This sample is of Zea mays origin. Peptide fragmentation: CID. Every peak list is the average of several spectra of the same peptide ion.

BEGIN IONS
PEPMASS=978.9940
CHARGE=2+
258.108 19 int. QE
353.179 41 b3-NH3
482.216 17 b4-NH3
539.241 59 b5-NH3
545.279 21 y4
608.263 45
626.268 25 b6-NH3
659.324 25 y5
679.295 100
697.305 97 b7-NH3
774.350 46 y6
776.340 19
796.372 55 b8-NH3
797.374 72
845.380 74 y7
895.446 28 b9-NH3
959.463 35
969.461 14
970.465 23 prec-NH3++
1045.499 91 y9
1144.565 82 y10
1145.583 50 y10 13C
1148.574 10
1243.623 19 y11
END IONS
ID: QIQEGSAVVSLADNC[Carbamidomethyl]LPR (confidence 90%)
Intensity explained: 72%; Backbone bonds with an ion: 7 of 17